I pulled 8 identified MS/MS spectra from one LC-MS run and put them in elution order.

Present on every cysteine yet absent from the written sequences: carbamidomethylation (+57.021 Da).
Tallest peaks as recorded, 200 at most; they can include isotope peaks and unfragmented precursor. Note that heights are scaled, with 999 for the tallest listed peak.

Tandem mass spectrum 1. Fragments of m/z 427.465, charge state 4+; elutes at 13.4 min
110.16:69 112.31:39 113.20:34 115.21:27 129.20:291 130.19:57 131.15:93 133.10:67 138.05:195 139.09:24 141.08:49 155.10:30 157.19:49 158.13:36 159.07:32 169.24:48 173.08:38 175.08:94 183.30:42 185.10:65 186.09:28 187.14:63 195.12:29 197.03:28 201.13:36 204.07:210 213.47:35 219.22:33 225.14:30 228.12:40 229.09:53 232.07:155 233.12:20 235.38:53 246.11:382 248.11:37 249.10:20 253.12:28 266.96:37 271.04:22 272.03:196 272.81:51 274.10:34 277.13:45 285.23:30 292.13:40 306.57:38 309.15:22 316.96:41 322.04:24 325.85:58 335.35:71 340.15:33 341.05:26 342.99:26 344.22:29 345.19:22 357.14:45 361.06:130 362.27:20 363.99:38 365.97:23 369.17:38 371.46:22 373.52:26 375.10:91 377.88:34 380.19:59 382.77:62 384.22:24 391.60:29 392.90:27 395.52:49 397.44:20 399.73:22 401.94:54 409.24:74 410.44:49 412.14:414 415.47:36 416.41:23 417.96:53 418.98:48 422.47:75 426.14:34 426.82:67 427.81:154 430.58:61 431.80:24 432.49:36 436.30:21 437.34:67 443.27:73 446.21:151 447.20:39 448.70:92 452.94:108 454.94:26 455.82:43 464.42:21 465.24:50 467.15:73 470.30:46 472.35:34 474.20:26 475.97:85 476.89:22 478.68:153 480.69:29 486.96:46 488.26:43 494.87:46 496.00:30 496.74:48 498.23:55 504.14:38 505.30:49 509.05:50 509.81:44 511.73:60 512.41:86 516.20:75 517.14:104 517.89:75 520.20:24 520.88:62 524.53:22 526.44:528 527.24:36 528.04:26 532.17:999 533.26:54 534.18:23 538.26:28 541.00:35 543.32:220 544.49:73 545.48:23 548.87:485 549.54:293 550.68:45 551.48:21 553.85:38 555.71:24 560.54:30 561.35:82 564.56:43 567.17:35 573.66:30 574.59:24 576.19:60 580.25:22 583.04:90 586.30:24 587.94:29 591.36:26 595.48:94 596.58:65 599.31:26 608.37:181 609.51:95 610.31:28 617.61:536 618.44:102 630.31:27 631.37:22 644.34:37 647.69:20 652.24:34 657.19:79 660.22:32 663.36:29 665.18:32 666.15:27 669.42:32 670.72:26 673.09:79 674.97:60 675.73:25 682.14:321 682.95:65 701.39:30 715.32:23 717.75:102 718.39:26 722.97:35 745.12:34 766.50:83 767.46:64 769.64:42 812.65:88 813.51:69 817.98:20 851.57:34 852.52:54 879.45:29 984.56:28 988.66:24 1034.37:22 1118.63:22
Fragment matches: 175.08 y1 +R | 246.11 y2 +A | 375.10 y3 +E | 446.21 y4 +A | 543.32 y5 +P | 272.03 y5++ | 644.34 y6 +T | 715.32 y7 +A | 812.65 y8 +P | 548.87 y11++ +GAR | 617.61 y12++ +H | 412.14 y12+++ | 682.14 y13++ +E | 717.75 y14++ +A | 478.68 y14+++ | 274.10 b2 +IC | 474.20 b4 +AE | 448.70 b8++ | 583.04 b11++ +PAT | 475.97 y9-H2O++ | 608.37 y12-H2O++ | 532.17 b10++ or y15+++ | 447.20 y4 isotope | 544.49 y5 isotope
Proposed peptide: ICAEHGARPATPAEAR [99%]
Modified residues: only the fixed ones
Calculated mass: 1705.8318 Da
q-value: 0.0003

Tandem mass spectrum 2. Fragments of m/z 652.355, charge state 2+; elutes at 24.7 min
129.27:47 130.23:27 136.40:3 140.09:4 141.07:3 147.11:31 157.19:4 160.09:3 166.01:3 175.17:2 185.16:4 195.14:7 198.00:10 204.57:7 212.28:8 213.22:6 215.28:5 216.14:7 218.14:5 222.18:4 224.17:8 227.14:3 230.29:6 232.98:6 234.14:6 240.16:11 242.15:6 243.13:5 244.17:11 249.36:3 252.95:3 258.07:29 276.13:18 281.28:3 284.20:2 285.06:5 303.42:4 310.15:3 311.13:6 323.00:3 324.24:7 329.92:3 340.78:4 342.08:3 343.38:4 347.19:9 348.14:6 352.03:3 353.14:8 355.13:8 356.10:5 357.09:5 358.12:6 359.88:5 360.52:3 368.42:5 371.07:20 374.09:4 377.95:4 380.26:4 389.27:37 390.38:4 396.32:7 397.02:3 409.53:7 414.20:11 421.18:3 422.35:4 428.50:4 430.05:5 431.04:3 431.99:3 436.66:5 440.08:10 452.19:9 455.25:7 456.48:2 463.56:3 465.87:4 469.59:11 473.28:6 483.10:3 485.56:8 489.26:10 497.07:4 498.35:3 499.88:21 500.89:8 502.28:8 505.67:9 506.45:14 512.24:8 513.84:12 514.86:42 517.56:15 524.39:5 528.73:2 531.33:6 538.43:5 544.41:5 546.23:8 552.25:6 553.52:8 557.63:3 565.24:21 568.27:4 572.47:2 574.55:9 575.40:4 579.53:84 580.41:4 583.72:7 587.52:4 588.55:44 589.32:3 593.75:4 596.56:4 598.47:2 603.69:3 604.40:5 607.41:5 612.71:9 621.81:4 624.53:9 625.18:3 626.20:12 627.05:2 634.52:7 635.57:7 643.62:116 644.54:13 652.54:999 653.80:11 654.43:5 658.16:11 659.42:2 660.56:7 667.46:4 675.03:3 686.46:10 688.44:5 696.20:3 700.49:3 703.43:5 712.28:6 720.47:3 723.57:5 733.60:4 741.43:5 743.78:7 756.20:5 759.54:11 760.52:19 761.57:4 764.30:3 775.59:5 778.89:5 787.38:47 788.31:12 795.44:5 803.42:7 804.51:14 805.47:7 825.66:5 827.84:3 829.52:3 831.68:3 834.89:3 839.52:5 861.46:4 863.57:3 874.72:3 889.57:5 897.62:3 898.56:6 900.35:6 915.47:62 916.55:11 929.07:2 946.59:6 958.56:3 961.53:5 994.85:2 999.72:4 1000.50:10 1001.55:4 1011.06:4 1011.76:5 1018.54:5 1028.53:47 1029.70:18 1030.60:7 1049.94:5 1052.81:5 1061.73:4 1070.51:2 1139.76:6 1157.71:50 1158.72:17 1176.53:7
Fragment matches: 147.11 y1 +K | 276.13 y2 +E | 389.27 y3 +L | 1018.54 y8 | 574.55 y9++ +E | 502.28 b4 | 787.38 b6 +WV | 915.47 b7 +K | 1028.53 b8 +L | 514.86 b8++ | 1157.71 b9 +E | 579.53 b9++ | 1000.50 y8-H2O | 643.62 precursor-H2O++ | 390.38 y3 isotope | 788.31 b6 isotope | 916.55 b7 isotope | 1001.55 y8-H2O isotope | 1029.70 b8 isotope | 1158.72 b9 isotope
Proposed peptide: REESWVKLEK [98%]
Modified residues: none
Calculated mass: 1302.6932 Da
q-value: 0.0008
Taxon: Methylorubrum extorquens

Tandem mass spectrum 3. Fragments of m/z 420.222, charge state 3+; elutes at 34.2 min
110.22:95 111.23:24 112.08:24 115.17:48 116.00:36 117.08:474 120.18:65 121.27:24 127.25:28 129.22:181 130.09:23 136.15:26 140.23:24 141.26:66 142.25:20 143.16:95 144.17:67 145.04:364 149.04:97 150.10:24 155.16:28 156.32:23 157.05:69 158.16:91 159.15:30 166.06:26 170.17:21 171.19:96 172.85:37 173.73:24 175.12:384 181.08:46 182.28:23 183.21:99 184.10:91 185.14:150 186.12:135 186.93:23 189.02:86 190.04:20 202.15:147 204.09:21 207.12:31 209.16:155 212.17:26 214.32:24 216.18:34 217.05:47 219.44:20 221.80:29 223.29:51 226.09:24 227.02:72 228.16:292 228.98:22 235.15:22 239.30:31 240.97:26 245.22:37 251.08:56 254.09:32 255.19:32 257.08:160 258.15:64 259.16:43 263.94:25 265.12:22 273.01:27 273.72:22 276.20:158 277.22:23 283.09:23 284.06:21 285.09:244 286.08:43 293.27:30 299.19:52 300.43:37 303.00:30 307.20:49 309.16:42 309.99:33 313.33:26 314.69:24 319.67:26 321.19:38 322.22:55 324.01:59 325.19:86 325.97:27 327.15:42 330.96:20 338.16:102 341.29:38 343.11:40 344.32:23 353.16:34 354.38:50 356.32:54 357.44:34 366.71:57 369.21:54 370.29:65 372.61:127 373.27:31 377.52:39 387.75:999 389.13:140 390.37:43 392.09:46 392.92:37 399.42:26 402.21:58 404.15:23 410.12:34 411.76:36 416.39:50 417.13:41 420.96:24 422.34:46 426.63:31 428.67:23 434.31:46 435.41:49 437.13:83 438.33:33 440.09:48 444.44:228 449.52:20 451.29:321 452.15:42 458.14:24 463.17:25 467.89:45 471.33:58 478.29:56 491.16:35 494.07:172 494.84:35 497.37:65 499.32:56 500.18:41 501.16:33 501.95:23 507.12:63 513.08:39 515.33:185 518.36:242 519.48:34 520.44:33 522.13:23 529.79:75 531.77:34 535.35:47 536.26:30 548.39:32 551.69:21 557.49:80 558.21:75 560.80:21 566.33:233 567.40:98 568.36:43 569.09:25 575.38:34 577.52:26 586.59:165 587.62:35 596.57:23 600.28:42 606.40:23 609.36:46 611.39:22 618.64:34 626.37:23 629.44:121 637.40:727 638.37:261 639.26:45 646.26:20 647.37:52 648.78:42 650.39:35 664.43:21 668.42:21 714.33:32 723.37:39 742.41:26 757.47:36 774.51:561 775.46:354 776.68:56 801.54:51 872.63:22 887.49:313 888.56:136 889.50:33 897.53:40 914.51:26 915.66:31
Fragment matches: 175.12 y1 +R | 338.16 y2 +Y | 451.29 y3 +L | 566.33 y4 +D | 637.40 y5 +A | 774.51 y6 +H | 387.75 y6++ | 887.49 y7 +I | 444.44 y7++ | 494.07 y8++ +V | 586.59 y11++ +GGA | 145.04 b2 +SG | 202.15 b3 +G | 158.16 y1-NH3 | 117.08 a2 | 110.22 immonium H | 136.15 immonium Y | 452.15 y3 isotope | 567.40 y4 isotope | 638.37 y5 isotope | 775.46 y6 isotope | 888.56 y7 isotope
Proposed peptide: SGGAVIHADLYR [99%]
Modified residues: none
Calculated mass: 1257.6466 Da
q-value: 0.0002

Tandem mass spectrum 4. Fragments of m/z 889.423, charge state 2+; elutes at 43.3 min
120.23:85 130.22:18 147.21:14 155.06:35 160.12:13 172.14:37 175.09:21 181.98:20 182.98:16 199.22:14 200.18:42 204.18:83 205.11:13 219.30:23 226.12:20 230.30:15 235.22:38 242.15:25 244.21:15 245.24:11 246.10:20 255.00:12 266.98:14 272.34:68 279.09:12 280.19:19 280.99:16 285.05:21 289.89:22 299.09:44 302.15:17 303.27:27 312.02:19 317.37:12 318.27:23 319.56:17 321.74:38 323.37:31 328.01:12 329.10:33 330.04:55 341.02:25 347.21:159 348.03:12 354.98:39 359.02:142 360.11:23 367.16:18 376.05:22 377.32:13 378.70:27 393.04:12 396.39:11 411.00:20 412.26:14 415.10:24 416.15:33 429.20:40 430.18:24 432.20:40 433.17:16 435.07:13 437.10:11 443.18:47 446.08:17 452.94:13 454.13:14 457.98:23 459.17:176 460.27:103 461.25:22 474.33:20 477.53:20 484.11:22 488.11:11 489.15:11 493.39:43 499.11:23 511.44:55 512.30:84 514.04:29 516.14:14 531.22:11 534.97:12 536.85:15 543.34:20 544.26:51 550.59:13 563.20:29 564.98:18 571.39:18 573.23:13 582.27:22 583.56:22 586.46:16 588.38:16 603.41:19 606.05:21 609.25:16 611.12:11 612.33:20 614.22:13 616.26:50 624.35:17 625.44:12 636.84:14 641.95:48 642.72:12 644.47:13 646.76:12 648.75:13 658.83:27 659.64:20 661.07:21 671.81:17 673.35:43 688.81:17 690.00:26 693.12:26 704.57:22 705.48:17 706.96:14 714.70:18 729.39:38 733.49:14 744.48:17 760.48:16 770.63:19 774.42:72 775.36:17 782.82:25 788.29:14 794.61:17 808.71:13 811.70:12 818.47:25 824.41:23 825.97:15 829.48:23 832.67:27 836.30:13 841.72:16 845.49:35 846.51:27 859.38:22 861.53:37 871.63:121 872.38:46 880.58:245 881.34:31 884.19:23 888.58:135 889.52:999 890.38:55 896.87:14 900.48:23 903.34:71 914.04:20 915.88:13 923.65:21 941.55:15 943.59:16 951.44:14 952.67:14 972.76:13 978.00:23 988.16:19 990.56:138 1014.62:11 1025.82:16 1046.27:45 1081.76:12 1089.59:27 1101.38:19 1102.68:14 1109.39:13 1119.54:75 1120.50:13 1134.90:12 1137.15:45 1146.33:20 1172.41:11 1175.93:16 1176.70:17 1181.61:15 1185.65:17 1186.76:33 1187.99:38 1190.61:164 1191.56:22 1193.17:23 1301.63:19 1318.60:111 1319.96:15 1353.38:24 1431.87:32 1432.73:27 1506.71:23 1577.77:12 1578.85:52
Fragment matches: 175.09 y1 +R | 272.34 y2 +P | 359.02 y3 +S | 544.26 y6 +GGA | 673.35 y7 +E | 774.42 y8 +T | 903.34 y9 +E | 990.56 y10 +S | 1119.54 y11 +E | 1190.61 y12 +A | 1318.60 y13 +Q | 1431.87 y14 +L | 1578.85 y15 +F | 200.18 b2 +QA | 347.21 b3 +F | 588.38 b5 +LQ | 788.29 b7 +AE | 1506.71 b15 | 412.26 y4-H2O | 1301.63 y13-NH3 | 181.98 b2-H2O | 329.10 b3-H2O | 330.04 b3-NH3 | 443.18 b4-NH3 | 571.39 b5-NH3 | 172.14 a2 | 760.48 a7 | 880.58 precursor-H2O++ | 120.23 immonium F | 360.11 y3 isotope | 775.36 y8 isotope | 1120.50 y11 isotope | 1191.56 y12 isotope | 1432.73 y14 isotope
Proposed peptide: QAFLQAESETEGGASPR [99%]
Modified residues: none
Calculated mass: 1776.8279 Da
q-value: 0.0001

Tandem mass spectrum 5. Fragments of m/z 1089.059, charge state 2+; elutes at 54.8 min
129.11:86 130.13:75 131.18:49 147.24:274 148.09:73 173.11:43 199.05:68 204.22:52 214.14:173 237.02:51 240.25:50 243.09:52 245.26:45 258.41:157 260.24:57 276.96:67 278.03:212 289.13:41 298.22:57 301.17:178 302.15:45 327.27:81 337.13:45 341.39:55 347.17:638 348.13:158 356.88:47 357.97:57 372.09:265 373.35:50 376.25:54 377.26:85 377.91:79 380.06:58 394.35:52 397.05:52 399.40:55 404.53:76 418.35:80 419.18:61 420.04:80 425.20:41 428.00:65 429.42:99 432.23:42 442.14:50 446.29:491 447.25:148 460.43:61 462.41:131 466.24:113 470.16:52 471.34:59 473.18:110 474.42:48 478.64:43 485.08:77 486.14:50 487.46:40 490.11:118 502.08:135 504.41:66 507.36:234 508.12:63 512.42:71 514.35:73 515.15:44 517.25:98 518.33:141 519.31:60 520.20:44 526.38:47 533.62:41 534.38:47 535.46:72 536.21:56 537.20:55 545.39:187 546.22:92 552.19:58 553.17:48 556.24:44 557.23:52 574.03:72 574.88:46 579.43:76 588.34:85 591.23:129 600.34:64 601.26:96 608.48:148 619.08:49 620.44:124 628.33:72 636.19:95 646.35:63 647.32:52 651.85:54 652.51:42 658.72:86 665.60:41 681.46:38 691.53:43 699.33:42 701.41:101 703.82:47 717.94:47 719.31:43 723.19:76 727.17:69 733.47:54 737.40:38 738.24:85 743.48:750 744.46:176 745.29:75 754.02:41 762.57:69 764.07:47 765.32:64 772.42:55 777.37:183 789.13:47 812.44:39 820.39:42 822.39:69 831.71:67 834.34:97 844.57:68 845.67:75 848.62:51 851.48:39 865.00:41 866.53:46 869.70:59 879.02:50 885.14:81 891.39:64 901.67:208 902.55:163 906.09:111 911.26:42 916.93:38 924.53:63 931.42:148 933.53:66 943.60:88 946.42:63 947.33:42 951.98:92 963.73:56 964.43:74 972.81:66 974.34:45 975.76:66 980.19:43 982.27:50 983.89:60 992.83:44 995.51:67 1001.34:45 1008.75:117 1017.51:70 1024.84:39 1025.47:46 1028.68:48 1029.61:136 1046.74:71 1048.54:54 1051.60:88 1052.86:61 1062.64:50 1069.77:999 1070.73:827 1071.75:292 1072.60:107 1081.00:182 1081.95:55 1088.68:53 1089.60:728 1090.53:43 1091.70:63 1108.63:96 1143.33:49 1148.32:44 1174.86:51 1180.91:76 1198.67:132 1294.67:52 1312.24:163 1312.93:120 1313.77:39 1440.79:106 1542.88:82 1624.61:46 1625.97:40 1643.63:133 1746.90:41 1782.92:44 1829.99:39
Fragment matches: 147.24 y1 +K | 260.24 y2 +I | 347.17 y3 +S | 446.29 y4 +V | 545.39 y5 +V | 646.35 y6 +T | 743.48 y7 +P | 844.57 y8 +T | 901.67 y9 +G | 1069.77 y11 +PA | 1440.79 y14 +ENQ | 258.41 b3 +SAV | 372.09 b4 +N | 636.19 b6 +YT | 737.40 b7 +T | 866.53 b8 +E | 1108.63 b10 +NQ | 129.11 y1-H2O | 1051.60 y11-H2O | 1294.67 y13-NH3 | 240.25 b3-H2O | 517.25 b5-H2O | 518.33 b5-NH3 | 719.31 b7-H2O | 507.36 a5 | 447.25 y4 isotope | 519.31 b5-NH3 isotope | 744.46 y7 isotope | 1070.73 y11 isotope
Proposed peptide: SAVNYTTENQPAGTPTVVSIK [99%]
Modified residues: none
Calculated mass: 2176.1012 Da
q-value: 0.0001
Taxon: Methylorubrum extorquens

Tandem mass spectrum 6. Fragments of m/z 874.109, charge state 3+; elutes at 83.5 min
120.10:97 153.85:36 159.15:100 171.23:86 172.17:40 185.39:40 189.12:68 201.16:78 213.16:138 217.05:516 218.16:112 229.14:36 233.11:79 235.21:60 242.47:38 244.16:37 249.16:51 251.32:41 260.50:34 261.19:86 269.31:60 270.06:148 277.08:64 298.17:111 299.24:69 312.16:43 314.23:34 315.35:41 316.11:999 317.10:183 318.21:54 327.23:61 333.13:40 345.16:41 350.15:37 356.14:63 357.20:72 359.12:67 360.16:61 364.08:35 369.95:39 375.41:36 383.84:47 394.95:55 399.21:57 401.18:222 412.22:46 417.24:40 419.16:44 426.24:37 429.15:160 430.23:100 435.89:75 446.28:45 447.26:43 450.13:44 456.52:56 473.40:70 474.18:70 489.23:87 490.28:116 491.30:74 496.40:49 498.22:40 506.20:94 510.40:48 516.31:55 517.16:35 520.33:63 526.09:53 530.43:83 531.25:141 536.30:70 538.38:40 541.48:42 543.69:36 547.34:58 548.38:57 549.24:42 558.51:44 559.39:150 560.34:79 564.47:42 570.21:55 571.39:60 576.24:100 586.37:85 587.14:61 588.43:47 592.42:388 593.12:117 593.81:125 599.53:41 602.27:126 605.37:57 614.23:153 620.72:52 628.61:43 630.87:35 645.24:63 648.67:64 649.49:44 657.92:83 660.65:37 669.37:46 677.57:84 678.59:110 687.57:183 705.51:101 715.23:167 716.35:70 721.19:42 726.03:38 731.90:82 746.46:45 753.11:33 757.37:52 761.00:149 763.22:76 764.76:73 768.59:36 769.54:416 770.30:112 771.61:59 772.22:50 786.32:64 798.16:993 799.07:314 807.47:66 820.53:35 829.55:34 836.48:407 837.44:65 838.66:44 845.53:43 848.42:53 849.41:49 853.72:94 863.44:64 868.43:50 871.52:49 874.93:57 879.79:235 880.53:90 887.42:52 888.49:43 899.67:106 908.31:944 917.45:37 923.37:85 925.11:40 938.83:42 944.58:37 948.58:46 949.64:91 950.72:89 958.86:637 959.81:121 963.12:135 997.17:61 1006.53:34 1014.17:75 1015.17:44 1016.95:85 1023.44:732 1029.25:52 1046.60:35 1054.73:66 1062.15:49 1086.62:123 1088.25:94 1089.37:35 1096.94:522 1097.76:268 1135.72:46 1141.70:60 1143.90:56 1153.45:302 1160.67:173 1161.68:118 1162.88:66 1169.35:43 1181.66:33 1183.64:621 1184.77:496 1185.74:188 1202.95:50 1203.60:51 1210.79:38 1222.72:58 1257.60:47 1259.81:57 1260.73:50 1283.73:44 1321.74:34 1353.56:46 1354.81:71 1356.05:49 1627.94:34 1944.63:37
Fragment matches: 345.16 y3 +VAR | 531.25 y5 +GE | 1086.62 y10 | 1183.64 y11 +P | 592.42 y11++ | 677.57 y13++ +GL | 769.54 y15++ +PS | 798.16 y16++ +G | 879.79 y17++ +Y | 908.31 y18++ +G | 958.86 y19++ +T | 1023.44 y20++ +E | 1096.94 y21++ +F | 1153.45 y22++ +L | 217.05 b2 +SE | 316.11 b3 +V | 429.15 b4 +L | 576.24 b5 +F | 863.44 b8 +ETG | 298.17 b3-H2O | 963.12 b19-H2O++ | 401.18 a4 | 836.48 y8 or b16++ | 949.64 y19-H2O++ or y9 | 120.10 immonium F | 1184.77 y11 isotope
Proposed peptide: SEVLFETGYGPSGLPHIGTFGEVAR [99%]
Modified residues: none
Calculated mass: 2619.2969 Da
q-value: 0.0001
Taxon: Methylorubrum extorquens

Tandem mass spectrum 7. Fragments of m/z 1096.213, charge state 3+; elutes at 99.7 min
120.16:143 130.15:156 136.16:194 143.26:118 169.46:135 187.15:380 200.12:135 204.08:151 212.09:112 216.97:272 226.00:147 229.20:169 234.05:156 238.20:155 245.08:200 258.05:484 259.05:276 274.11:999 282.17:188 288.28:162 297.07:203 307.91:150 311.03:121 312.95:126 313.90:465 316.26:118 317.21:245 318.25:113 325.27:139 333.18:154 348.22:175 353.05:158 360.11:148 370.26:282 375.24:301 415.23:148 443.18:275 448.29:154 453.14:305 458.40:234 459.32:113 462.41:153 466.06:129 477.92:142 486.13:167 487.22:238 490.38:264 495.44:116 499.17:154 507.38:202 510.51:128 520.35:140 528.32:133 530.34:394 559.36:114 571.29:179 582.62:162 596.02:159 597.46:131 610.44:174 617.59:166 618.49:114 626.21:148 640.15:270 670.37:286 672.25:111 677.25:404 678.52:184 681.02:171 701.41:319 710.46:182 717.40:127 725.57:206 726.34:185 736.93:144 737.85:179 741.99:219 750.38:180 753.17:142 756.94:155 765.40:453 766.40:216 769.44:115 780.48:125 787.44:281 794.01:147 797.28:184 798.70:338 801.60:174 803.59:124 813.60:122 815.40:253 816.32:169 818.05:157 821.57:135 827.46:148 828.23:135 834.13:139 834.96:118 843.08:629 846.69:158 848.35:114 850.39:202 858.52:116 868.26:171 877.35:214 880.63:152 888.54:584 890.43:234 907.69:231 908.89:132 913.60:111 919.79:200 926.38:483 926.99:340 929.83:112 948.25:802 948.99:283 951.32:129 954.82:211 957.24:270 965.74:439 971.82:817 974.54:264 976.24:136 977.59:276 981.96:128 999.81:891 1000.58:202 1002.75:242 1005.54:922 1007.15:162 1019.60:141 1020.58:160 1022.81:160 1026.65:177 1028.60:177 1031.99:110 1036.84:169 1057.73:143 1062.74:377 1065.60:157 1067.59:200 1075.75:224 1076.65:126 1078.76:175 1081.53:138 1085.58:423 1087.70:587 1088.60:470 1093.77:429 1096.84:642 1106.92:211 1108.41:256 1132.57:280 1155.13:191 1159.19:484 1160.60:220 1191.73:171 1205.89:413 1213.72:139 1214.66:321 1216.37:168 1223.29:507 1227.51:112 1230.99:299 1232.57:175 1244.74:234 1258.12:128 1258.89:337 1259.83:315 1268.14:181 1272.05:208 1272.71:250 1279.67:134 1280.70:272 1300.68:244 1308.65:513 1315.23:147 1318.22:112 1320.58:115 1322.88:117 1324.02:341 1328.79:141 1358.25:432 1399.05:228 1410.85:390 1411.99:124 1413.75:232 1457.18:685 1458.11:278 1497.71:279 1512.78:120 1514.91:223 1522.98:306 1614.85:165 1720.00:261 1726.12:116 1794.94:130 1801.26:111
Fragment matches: 375.24 y3 +TVR | 701.41 y5 +YY | 1087.70 y9 | 1514.91 y13 | 926.38 y16++ +VTH | 1258.12 y22++ | 971.82 y26+++ | 1005.54 y27+++ +T | 274.11 y2 or b2 | 1457.18 y26++ or b26++ | 120.16 immonium F | 136.16 immonium Y | 1088.60 y9 isotope
Proposed peptide: SWTPTAQAQFGFLVTHNEAISIADYYTVR [90%]
Modified residues: none
Calculated mass: 3285.6095 Da
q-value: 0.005

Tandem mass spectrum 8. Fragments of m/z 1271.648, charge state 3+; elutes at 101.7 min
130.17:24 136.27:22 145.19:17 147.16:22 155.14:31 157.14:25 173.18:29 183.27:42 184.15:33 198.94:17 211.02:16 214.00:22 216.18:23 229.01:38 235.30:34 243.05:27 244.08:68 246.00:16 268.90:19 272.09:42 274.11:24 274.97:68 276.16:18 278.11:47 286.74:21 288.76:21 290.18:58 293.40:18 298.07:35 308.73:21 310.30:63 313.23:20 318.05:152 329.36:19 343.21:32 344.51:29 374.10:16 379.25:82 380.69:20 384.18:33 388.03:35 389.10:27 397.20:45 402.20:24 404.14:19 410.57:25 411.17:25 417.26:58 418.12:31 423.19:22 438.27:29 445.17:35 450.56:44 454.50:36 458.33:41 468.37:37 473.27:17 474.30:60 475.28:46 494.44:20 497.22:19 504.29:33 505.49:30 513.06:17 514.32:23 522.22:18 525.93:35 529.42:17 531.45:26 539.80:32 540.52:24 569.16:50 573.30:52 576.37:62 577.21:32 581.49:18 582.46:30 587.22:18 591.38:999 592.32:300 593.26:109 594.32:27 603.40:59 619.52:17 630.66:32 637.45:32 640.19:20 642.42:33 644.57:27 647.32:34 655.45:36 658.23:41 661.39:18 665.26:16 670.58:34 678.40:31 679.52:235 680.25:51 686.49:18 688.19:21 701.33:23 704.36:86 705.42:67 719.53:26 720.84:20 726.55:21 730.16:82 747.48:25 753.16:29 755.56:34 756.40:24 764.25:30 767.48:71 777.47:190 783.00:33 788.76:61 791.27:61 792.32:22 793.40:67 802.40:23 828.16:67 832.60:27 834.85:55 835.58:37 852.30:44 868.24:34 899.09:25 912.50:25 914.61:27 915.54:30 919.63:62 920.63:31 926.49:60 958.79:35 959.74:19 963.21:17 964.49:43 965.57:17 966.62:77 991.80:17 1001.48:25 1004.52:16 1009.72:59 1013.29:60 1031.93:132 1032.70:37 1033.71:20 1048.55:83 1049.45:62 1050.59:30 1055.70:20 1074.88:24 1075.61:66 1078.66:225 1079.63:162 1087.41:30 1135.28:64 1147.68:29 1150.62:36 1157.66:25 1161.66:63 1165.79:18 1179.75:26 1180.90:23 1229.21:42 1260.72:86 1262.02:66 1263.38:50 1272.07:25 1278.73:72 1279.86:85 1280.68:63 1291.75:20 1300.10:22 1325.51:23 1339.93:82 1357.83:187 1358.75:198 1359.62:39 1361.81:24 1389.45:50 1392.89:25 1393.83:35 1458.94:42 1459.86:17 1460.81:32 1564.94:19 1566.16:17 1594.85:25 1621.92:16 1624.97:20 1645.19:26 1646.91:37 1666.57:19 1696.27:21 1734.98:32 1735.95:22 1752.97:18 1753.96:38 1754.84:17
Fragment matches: 147.16 y1 +K | 278.11 y2 +M | 379.25 y3 +T | 591.38 y5 +PD | 704.36 y6 +I | 1048.55 y9 +ESQ | 1147.68 y10 +V | 1260.72 y11 +L | 1357.83 y12 +P | 679.52 y12++ | 730.16 y13++ +T | 173.18 b2 +TA | 1078.66 b11 | 1179.75 b12 +T | 1278.73 b13 +V | 1392.89 b14 +N | 1752.97 b17 +CIS | 573.30 y5-H2O | 155.14 b2-H2O | 1161.66 b12-H2O | 216.18 a3 | 592.32 y5 isotope | 1049.45 y9 isotope | 1079.63 b11 isotope | 1180.90 b12 isotope
Proposed peptide: TAALELATHGITVNCISPGYVWTPLVESQIPDTMK [90%]
Modified residues: only the fixed ones
Calculated mass: 3811.9165 Da
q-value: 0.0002

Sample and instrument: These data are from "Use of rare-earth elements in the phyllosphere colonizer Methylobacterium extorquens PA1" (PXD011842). Origin (species): Methylorubrum extorquens PA1. Peptides were generated by digestion with trypsin. The instrument was Orbitrap Fusion, and the fragmentation method was HCD. Fragment m/z values are accurate only to about 0.5.